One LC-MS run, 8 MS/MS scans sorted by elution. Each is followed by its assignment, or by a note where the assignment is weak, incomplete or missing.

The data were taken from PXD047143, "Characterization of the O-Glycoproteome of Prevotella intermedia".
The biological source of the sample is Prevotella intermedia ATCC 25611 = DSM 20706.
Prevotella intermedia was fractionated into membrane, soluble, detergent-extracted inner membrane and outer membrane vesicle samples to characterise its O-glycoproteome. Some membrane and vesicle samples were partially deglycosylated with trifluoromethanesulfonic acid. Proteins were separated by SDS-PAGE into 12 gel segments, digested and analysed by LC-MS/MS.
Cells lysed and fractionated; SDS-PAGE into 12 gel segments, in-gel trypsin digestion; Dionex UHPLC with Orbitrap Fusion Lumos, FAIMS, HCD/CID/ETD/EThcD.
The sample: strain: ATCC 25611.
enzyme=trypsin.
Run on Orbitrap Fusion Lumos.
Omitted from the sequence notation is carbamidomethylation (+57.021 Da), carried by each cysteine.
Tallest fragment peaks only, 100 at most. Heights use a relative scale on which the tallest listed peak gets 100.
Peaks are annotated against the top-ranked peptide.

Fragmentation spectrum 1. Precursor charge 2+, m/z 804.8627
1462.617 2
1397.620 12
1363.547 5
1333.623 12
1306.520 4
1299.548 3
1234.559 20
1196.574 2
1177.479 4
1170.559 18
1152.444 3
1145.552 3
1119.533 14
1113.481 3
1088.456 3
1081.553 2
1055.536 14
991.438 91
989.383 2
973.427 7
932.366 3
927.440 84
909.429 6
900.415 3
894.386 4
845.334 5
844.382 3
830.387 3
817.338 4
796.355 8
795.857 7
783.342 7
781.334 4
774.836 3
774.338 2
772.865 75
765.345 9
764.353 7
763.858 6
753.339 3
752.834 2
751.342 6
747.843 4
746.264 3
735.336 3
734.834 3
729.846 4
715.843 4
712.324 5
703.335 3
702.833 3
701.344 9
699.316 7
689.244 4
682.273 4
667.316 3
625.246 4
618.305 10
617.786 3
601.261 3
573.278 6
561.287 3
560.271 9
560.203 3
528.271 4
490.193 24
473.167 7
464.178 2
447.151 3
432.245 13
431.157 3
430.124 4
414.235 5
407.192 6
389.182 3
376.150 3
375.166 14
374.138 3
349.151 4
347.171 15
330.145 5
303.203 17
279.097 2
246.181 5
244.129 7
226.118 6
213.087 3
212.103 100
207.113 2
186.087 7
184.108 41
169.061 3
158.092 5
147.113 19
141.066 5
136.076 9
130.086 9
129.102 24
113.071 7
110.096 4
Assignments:
y1 +K: 147.113
y2 +V: 246.181
y3 +G: 303.203
y4 +E: 432.245
y5 +E: 561.287
y6 +G: 618.305
y7 +M(+15.99): 765.345
y8 +E: 894.386
y10 +KP: 1119.533
y10++: 560.271
y11 +D: 1234.559
y11++: 617.786
y12 +Y: 1397.620
y12++: 699.316
y13++ +A: 734.834
b1 +(+26.02)-N: 141.066
b2 +A: 212.103
b3 +Y: 375.166
b4 +D: 490.193
b7 +KPE: 844.382
b10 +M(+15.99)GE: 1177.479
b11 +E: 1306.520
b12 +G: 1363.547
b12++: 682.273
b13 +V: 1462.617
y1-H2O: 129.102
y1-NH3: 130.086
y4-H2O: 414.235
y7-CH4SO: 701.344
y8-CH4SO: 830.387
y9-CH4SO: 927.440
y10-CH4SO: 1055.536
y10-CH4SO++: 528.271
y11-CH4SO: 1170.559
y12-CH4SO: 1333.623
y12-CH4SO++: 667.316
y13-CH4SO++: 702.833
b4-NH3: 473.167
b5-NH3: 601.261
b10-CH4SO: 1113.481
b12-CH4SO: 1299.548
a1: 113.071
a2: 184.108
a3: 347.171
prec-CH4SO++: 772.865
prec-H2O++: 795.857
prec-NH3++: 796.355
internal-DK: 244.129
internal-YD: 279.097
internal-PEM(+15.99): 374.138
internal-YDK: 407.192
internal-PEM(+15.99)G: 431.157
internal-PEM(+15.99)GE: 560.203
internal-PEM(+15.99)GEE: 689.244
Imm-Y: 136.076
y13-CH4SO++ iso1: 703.335
y13++ iso1: 735.336
Assignment: (+26.02)-NAYDKPEM(+15.99)GEEGVK
Confidence: medium
Next best: none close

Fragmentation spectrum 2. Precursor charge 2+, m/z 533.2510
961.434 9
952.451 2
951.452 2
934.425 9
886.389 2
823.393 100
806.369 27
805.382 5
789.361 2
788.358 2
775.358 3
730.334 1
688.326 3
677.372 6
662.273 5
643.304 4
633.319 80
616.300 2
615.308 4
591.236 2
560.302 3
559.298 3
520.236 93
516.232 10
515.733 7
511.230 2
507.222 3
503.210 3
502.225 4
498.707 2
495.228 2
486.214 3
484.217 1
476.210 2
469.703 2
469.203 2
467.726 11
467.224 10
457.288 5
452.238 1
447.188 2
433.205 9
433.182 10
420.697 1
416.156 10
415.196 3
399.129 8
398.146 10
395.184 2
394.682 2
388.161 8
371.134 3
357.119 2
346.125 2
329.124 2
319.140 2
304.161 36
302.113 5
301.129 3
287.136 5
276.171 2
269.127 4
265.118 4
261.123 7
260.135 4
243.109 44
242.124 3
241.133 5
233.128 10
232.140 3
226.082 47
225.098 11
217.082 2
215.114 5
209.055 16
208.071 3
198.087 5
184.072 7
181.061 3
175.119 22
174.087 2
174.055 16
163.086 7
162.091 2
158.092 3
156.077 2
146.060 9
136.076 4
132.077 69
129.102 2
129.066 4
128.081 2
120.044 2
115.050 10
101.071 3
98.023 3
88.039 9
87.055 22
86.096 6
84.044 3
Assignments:
y1 +R: 175.119
y2 +E: 304.161
y3 +E: 433.205
y4 +S: 520.236
y5 +L: 633.319
y6 +W(+3.99): 823.393
y7 +Q: 951.452
b2 +NQ: 243.109
b3 +W(+3.99): 433.182
y1-NH3: 158.092
y2-NH3: 287.136
y3-H2O: 415.196
y4-H2O: 502.225
y4-NH3: 503.210
y5-H2O: 615.308
y6-H2O: 805.382
y6-NH3: 806.369
y7-NH3: 934.425
y7-H2O++: 467.224
b2-H2O: 225.098
b2-NH3: 226.082
b3-NH3: 416.156
a1: 87.055
a2: 215.114
internal-SE: 217.082
internal-QW(+3.99): 319.140
internal-SEE: 346.125
Imm-E-H2O: 84.044
Imm-L/I: 86.096
Imm-Q: 101.071
y7-H2O++ iso1: 467.726
Assignment: NQW(+3.99)LSEER
Confidence: fairly high
Next best: none close
PTMs: oxidation to kynurenine on W3
Backbone bonds with an ion: 7 of 7

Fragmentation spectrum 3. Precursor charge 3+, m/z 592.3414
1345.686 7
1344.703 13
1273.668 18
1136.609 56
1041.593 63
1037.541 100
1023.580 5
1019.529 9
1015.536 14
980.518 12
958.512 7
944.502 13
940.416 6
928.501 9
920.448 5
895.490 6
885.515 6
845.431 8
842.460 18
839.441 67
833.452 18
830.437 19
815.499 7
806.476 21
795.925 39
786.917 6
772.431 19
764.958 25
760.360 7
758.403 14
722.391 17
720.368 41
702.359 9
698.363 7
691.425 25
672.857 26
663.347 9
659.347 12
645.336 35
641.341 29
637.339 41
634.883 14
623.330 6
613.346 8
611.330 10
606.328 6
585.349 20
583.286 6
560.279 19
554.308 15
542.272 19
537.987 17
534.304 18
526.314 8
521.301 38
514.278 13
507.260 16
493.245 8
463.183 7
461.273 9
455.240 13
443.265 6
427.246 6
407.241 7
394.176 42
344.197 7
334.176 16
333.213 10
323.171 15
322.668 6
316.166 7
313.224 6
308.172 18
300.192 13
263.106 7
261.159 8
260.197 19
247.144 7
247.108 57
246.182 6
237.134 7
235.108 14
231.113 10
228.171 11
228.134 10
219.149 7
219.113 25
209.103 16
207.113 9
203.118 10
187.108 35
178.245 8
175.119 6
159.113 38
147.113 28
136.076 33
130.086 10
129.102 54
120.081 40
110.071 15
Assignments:
y1 +K: 147.113
y2 +I: 260.197
y7: 815.499
y9 +PE: 1041.593
y9++: 521.301
y10++ +K: 585.349
y11++ +V: 634.883
y12++ +I: 691.425
y13++ +F: 764.958
b2 +(+26.02)-YG: 247.108
b3 +F: 394.176
b4 +I: 507.260
b5 +V: 606.328
y1-H2O: 129.102
y1-NH3: 130.086
y9-H2O: 1023.580
a2: 219.113
Imm-F: 120.081
Imm-Y: 136.076
Assignment: (+26.02)-YGFIVKPEANKLEIK
Confidence: low
Next best: none close

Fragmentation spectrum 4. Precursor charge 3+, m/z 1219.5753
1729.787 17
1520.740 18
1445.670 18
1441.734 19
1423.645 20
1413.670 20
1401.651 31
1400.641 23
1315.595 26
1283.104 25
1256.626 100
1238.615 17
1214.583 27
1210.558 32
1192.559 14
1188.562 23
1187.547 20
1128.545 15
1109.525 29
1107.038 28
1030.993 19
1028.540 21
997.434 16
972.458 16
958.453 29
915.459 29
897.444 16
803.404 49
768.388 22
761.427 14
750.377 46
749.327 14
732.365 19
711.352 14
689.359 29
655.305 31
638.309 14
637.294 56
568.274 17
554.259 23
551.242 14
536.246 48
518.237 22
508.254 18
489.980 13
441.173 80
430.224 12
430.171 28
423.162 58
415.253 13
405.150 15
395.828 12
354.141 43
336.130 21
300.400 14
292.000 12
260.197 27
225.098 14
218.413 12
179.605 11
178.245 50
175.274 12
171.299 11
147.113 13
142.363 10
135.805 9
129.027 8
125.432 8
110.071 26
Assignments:
y1 +K: 147.113
y2 +L: 260.197
y5 +PNW(+31.99): 689.359
y6 +N: 803.404
y10: 1256.626
y12 +GK: 1441.734
y18++: 1107.038
b3 +ESH: 354.141
b4 +S: 441.173
b5 +I: 554.259
b6 +T: 655.305
b7 +I: 768.388
b8 +F: 915.459
b9 +I: 1028.540
y10-H2O: 1238.615
b3-H2O: 336.130
b4-H2O: 423.162
b5-H2O: 536.246
b6-H2O: 637.294
b7-H2O: 750.377
b8-H2O: 897.444
internal-SH: 225.098
internal-SITI: 415.253
internal-PNW(+31.99): 430.171
internal-PQLDN: 568.274
Imm-H: 110.071
Assignment: ESHSITIFIGEDDKM(+15.99)FYGEGKPQLDNPNW(+31.99)LK
Confidence: fairly high
Next best: none close
PTMs: oxidation on M15 and dioxidation on W29
Backbone bonds with an ion: 14 of 30

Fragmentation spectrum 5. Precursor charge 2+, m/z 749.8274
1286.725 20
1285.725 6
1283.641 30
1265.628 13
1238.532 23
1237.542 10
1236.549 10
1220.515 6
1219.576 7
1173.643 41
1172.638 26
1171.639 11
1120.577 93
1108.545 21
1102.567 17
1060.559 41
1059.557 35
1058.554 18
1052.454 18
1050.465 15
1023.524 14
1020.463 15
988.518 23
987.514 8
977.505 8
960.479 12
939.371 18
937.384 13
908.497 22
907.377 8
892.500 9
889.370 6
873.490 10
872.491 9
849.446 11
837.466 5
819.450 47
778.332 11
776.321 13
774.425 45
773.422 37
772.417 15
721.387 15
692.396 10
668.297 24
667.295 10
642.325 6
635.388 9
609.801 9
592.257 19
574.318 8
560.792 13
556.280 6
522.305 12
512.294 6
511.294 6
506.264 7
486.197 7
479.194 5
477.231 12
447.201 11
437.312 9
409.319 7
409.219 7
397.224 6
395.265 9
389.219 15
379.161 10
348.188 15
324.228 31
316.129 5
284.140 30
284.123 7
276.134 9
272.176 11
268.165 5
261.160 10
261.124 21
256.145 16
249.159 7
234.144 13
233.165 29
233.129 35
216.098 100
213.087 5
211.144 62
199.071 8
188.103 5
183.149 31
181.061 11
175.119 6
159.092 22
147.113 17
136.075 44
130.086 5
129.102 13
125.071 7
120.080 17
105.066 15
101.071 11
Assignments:
y1 +K: 147.113
y2 +S: 234.144
y3 +N: 348.188
y4 +E: 477.231
y5 +D: 592.257
y6 +W: 778.332
y7 +E: 907.377
y8 +I: 1020.463
y9 +W(+31.99): 1238.532
y10++ +P: 668.297
b2 +YP: 261.124
b3 +W(+31.99): 479.194
y1-H2O: 129.102
y1-NH3: 130.086
y7-H2O: 889.370
y9-H2O: 1220.515
a2: 233.129
Imm-Y: 136.075
Imm-W: 159.092
Assignment: YPW(+31.99)IEWDENSK
Confidence: medium
Next best: none close

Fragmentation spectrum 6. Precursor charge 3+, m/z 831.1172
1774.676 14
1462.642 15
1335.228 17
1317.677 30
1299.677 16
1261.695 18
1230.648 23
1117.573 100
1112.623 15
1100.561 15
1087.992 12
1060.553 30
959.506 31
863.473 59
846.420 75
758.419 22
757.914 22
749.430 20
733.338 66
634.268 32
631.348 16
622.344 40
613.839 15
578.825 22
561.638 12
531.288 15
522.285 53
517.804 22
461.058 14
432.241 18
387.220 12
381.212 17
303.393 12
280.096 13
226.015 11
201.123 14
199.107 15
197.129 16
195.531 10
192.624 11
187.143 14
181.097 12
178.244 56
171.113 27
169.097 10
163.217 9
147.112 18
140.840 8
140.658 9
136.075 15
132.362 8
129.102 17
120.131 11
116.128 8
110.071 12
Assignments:
y1 +K: 147.112
y5: 634.268
y6 +V: 733.338
y7 +L: 846.420
y8 +I: 959.506
y9 +T: 1060.553
y10 +G: 1117.573
y11 +L: 1230.648
y12 +S: 1317.677
b1 +(+42.01)-K: 171.113
b7: 749.430
b8 +N: 863.473
b8++: 432.241
b10++ +PT: 531.288
b12 +LS: 1261.695
b12++: 631.348
y1-H2O: 129.102
y12-H2O: 1299.677
b10-H2O++: 522.285
b11-H2O++: 578.825
b12-H2O++: 622.344
b15-H2O++: 757.914
b15-NH3++: 758.419
internal-PT-H2O: 181.097
internal-PT: 199.107
internal-LS: 201.123
Imm-H: 110.071
Assignment: (+42.01)-KVHLSAANPTLSLGTILVQDDEK
Confidence: medium
Next best: K(+42.01)VHLSAANPTLSLGTILVQDDEK (very low)

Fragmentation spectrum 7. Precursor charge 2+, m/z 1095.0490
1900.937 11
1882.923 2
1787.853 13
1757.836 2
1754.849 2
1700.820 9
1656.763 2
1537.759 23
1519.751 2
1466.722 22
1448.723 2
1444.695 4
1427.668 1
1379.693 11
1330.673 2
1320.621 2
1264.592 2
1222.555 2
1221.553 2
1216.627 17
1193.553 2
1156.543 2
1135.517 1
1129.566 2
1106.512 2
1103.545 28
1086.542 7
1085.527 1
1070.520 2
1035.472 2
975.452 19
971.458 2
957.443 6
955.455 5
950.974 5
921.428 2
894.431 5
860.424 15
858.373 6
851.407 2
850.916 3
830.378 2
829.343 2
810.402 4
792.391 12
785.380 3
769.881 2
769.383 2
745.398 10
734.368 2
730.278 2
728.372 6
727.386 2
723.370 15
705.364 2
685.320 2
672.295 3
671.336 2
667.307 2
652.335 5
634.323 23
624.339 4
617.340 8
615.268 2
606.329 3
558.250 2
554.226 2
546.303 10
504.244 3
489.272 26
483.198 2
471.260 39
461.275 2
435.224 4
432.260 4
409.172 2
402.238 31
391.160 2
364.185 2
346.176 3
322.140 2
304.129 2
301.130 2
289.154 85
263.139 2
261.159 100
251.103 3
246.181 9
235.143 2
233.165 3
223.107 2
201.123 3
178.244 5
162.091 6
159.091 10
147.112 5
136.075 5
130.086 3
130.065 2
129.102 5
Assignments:
y1 +K: 147.112
y2 +V: 246.181
y3 +W: 432.260
y5 +GG: 546.303
y6 +A: 617.340
y7 +Q: 745.398
y8 +D: 860.424
y9 +D: 975.452
y10 +K: 1103.545
y11 +I: 1216.627
y12 +Y: 1379.693
y13 +S: 1466.722
y14 +A: 1537.759
y14++: 769.383
y16 +SY: 1787.853
y16++: 894.431
y17 +L: 1900.937
y17++: 950.974
b2 +(+26.02)-YV: 289.154
b3 +L: 402.238
b4 +S: 489.272
b5 +Y: 652.335
b6 +A: 723.370
b7 +S: 810.402
b9 +YI: 1086.542
b12 +KDD: 1444.695
b15 +QAG: 1700.820
b15++: 850.916
b16 +G: 1757.836
y1-H2O: 129.102
y1-NH3: 130.086
y7-NH3: 728.372
y9-H2O: 957.443
y10-H2O: 1085.527
y13-H2O: 1448.723
y14-H2O: 1519.751
y17-H2O: 1882.923
b4-H2O: 471.260
b5-H2O: 634.323
b6-H2O: 705.364
b7-H2O: 792.391
b8-H2O: 955.455
b12-NH3: 1427.668
a1: 162.091
a2: 261.159
a4: 461.275
a5: 624.339
internal-LS: 201.123
internal-SY-CO: 223.107
internal-SY: 251.103
internal-GGW: 301.130
internal-SYA-H2O: 304.129
internal-SYA: 322.140
internal-LSY-H2O: 346.176
internal-LSY: 364.185
internal-SYAS: 409.172
internal-LSYA: 435.224
Imm-Y: 136.075
Imm-W: 159.091
y14++ iso1: 769.881
Assignment: (+26.02)-YVLSYASYIKDDQAGGWVK
Confidence: fairly high
Next best: none close
PTMs: an acetaldehyde adduct on the N-terminus
Backbone bonds with an ion: 17 of 18

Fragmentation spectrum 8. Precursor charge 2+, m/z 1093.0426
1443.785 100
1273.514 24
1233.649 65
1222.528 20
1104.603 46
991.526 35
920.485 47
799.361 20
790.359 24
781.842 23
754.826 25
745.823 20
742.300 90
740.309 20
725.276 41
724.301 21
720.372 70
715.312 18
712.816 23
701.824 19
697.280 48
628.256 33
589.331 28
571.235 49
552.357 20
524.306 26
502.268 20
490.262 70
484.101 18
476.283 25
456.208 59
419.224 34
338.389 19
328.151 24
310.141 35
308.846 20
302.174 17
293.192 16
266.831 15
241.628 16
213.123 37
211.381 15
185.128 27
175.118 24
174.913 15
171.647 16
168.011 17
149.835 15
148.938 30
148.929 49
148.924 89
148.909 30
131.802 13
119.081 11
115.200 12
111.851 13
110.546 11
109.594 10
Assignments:
y4: 419.224
y5 +A: 490.262
y6 +V: 589.331
y7 +M: 720.372
y9 +SI: 920.485
y10 +A: 991.526
y11 +L: 1104.603
y12 +E: 1233.649
y14 +PI: 1443.785
b2 +(+26.02)-VS: 213.123
b3 +D: 328.151
b4 +Q: 456.208
b5 +D: 571.235
b6 +G: 628.256
b7 +N: 742.300
b3-H2O: 310.141
b7-NH3: 725.276
a2: 185.128
internal-PIELA: 524.306
Assignment: (+26.02)-VSDQDGNPIELASIMVASQGK
Confidence: fairly high
Next best: none close
PTMs: an acetaldehyde adduct on the N-terminus
Backbone bonds with an ion: 14 of 20